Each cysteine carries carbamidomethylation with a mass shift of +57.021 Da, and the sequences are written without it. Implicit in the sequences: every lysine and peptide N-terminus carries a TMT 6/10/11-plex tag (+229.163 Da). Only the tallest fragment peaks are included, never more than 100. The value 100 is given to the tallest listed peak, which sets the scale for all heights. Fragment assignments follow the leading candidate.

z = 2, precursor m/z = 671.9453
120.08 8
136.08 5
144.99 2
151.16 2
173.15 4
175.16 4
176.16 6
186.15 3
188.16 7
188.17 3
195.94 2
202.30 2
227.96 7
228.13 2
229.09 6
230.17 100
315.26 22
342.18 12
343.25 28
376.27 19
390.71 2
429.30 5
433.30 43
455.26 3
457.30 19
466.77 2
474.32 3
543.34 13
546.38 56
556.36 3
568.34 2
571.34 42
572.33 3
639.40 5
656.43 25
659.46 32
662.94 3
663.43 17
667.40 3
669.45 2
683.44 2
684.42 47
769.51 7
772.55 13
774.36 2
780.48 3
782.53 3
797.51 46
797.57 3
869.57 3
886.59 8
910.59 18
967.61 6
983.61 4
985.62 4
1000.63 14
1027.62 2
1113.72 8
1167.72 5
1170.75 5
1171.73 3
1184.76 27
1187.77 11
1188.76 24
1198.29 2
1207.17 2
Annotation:
ion	m/z
y1 +K	376.27
y2 +G	433.30
y3 +L	546.38
y4 +I	659.46
y5 +L	772.55
y6 +N	886.59
y7 +N	1000.63
b1 +L	343.25
b2 +N	457.30
b3 +N	571.34
b4 +L	684.42
b5 +I	797.51
b6 +L	910.59
b7 +G	967.61
y6-17	869.57
y7-17	983.61
b4-17	667.40
b5-17	780.48
a1	315.26
a2	429.30
a3	543.34
a4	656.43
a5	769.51
parent-18(2+)	662.94
parent-17(2+)	663.43
internal NL	228.13
internal NN	229.09
internal NNL	342.18
internal NNLI	455.26
intact tag	230.17
Top hit: LNNLILGK
ID confidence: 0.99
Modified residues: only the fixed ones
Formula: C56[13C]8H113N13[15N]2O15
Error: +0.8 ppm
Bond coverage: 7 of 7
Protein match: non-specific serine/threonine protein kinase (sti, M9PI41)

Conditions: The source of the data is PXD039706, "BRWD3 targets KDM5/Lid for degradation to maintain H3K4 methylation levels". This one is from Drosophila melanogaster. Sample details: material: embryos; time: 18-24 h after egg laying; extract: anti-HA immunoprecipitation; mixed conditions: BRWD3-HA IP and Oregon-R control IP, 3 replicates each. Digest: trypsin. For these measurements the instrument was Orbitrap Fusion and fragmentation was done by HCD.